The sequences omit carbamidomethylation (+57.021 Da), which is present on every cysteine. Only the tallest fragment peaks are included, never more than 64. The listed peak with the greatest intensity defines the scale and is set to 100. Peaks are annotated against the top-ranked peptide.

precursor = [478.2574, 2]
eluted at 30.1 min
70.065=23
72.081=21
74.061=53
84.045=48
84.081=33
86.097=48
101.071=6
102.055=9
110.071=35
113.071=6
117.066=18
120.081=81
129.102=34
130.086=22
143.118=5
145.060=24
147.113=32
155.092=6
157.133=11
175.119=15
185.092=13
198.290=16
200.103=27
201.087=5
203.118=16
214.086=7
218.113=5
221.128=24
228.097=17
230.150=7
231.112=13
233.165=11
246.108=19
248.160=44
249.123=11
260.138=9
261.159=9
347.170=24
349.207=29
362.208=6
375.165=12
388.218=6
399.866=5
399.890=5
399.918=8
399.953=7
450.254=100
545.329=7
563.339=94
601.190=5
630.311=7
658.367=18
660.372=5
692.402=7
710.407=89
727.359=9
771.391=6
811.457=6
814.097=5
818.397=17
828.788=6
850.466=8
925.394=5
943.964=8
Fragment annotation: [(147.113, "y1 +K"), (248.160, "y2 +T"), (349.207, "y3 +T"), (450.254, "y4 +T"), (563.339, "y5 +I"), (710.407, "y6 +F"), (811.457, "y7 +T"), (145.060, "b2 +SG"), (246.108, "b3 +T"), (129.102, "y1-H2O"), (130.086, "y1-NH3"), (230.150, "y2-H2O"), (545.329, "y5-H2O"), (692.402, "y6-H2O"), (850.466, "y8-H2O"), (228.097, "b3-H2O"), (375.165, "b4-H2O"), (117.066, "a2"), (218.113, "a3"), (221.128, "int TF-CO"), (231.112, "int TF-H2O"), (233.165, "int FI-CO"), (249.123, "int TF"), (261.159, "int FI"), (362.208, "int TFI"), (74.061, "immonium T"), (84.081, "immonium K-NH3"), (86.097, "immonium L/I"), (120.081, "immonium F")]
Peptide call: SGTFITTTK
Est. probability: 99%
Other contenders: none
Mods: none | Calculated mass: 954.5022 Da | Error: -2.1 ppm | Bond coverage: 7 of 8 | Residues whose order the peaks leave open: S1-G2

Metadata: Sample source (organism): Schistosoma mansoni. Experimental condition: material: esophageal fragment of adult worm; time: adult, 45 days after mouse infection. Proteolysis was carried out with trypsin. What were the spectra measured on? Q Exactive HF.